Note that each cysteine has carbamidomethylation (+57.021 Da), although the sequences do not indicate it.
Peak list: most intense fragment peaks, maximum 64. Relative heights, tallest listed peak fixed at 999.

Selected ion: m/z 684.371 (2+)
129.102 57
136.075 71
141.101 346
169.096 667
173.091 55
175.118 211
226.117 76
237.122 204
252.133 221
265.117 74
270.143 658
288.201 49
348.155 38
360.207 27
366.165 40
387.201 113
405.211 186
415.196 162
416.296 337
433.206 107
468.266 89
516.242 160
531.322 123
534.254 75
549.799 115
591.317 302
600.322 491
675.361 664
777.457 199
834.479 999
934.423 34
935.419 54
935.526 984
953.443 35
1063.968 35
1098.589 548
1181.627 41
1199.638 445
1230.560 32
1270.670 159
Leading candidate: PATYTGVFDKIR (99%)
Modified residues: none; Elemental formula: C63H98N16O18; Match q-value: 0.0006; Source protein: UvrABC system protein A (uvrA, A0QYW4); Protein positions: 711-722; Neutral mass: 1366.727 Da; Residues the ladder does not order: V7-F8
Peak labels: 136.075 imm Y | 141.101 a2 | 169.096 b2 | 173.091 int. AT | 175.118 y1 | 237.122 int. TY-CO | 252.133 b3-H2O | 265.117 int. TY | 270.143 b3 | 288.201 y2 | 348.155 int. TYT-H2O | 366.165 int. TYT | 405.211 a4 | 415.196 b4-H2O | 416.296 y3 | 433.206 b4 | 468.266 y8²⁺ | 516.242 b5-H2O | 531.322 y4 | 534.254 b5 | 549.799 y9²⁺ | 591.317 y10-H2O²⁺ | 600.322 y10²⁺ | 675.361 parent-H2O²⁺ | 777.457 y6 | 834.479 y7 | 934.423 b9-H2O | 935.526 y8 | 1098.589 y9 | 1181.627 y10-H2O | 1199.638 y10 | 1270.670 y11

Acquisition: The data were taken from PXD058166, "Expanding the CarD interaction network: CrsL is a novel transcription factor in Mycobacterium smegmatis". Organism: Mycolicibacterium smegmatis. Conditions of this sample: material: cells; genotype: CarD-FLAG; treatment: anhydrotetracycline induction; dose: 1 ng/mL anhydrotetracycline; time: exponential phase (6 h); medium: Middlebrook 7H9 with 0.2% glycerol and 0.05% Tween 80; extract: anti-FLAG immunoprecipitation eluate. Cleaved with trypsin. MS/MS on Orbitrap Fusion Lumos, fragmentation by HCD.